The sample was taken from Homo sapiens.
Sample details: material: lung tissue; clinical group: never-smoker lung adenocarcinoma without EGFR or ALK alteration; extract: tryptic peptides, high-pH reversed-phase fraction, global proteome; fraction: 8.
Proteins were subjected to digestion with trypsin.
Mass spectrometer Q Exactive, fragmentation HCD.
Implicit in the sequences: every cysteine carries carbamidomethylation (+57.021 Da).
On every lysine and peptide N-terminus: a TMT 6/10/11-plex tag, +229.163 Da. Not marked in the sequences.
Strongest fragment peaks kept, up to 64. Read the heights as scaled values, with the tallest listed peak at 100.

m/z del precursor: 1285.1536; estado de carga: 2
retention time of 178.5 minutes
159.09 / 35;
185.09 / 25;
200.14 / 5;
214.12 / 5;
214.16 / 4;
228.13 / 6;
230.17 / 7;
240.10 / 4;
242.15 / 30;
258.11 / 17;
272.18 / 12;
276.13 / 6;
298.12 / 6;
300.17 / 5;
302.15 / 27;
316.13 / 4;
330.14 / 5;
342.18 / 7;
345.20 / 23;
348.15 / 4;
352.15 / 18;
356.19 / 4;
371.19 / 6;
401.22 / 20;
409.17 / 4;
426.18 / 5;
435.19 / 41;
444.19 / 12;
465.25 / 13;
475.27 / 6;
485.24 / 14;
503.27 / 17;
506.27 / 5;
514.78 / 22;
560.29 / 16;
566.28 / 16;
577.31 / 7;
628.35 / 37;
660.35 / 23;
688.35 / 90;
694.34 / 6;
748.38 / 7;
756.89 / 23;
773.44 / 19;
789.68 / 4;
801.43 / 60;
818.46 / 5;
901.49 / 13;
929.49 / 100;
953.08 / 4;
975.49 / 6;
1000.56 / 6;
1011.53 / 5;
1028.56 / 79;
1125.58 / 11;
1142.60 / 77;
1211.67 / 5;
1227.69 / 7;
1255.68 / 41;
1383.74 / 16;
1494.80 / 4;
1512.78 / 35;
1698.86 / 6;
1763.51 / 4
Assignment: DGTGQIQVNIQEWLQLTM[Oxidation]YS
ID confidence: 90%
Modifications: oxidation on M18
Molecular formula: C110[13C]4H178N27[15N]O37S
Monoisotopic mass: 2568.2733 Da
Precursor mass error: +7.5 ppm
Share of listed intensity explained: 76%
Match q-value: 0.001
Source protein: Calpain small subunit 1 (CAPNS1, P04632)
Protein positions: 249-268
Observed mass: 2568.293 Da
Ion assignments: 159.09 -> immonium W; 200.14 -> QV-CO internal; 214.12 -> VN internal; 214.16 -> QI-CO internal; 228.13 -> QV internal; 230.17 -> whole tag; 240.10 -> QE-H2O internal; 242.15 -> QI internal; 258.11 -> QE internal; 272.18 -> WL-CO internal; 298.12 -> EW-H2O internal; 300.17 -> WL internal; 316.13 -> EW internal; 342.18 -> QVN internal; 345.20 -> b1; 352.15 -> y3-CH4SO; 356.19 -> NIQ internal; 371.19 -> IQE internal; 426.18 -> QEW-H2O internal; 444.19 -> QEW internal; 475.27 -> a3; 485.24 -> NIQE internal; 503.27 -> b3; 560.29 -> b4; 566.28 -> y5-CH4SO; 660.35 -> a5; 688.35 -> b5; 694.34 -> y6-CH4SO; 773.44 -> a6; 801.43 -> b6; 901.49 -> a7; 929.49 -> b7; 1000.56 -> a8; 1011.53 -> b8-NH3; 1028.56 -> b8; 1125.58 -> b9-NH3; 1142.60 -> b9; 1227.69 -> a10; 1255.68 -> b10; 1383.74 -> b11; 1512.78 -> b12; 1698.86 -> b13